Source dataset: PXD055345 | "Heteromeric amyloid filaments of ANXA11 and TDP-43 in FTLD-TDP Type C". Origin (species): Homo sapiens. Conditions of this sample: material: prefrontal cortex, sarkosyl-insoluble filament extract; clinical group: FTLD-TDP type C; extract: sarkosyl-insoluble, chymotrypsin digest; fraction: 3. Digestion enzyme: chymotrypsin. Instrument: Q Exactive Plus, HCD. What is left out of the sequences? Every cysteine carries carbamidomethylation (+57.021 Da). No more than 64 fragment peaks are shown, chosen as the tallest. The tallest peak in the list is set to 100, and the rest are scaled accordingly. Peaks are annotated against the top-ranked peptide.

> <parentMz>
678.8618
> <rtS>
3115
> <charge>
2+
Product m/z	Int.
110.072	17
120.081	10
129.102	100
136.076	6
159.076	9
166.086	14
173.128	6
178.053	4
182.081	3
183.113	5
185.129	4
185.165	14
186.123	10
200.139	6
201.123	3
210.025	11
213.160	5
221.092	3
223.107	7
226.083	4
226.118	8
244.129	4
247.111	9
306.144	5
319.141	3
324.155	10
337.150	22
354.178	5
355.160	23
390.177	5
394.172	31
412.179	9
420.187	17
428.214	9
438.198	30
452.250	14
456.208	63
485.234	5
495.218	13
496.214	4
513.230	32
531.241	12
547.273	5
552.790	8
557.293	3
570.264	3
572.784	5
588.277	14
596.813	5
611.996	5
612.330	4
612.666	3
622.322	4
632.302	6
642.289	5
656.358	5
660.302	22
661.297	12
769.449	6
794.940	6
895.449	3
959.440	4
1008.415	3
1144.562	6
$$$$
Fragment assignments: 166.086: y(1), 390.177: y(3), 588.277: y(5), 959.440: y(8), 1144.562: y(10), 572.784: y(10)++, 622.322: y(11)++, 213.160: b(2), 656.358: b(6), 769.449: b(7), 570.264: y(5)-H2O, 185.165: a(2), 110.072: imm H, 120.081: imm F
Peptide: IVGKEEIPTHSF
Est. probability: 99%
Not ruled out: none
Modifications: none | Molecular formula: C62H97N15O19 | Calculated monoisotopic mass: 1355.7085 Da | Error: +0.4 ppm | Bonds covered: 7 of 11 | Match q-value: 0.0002 | Species: Homo sapiens | Observed mass: 1355.709 Da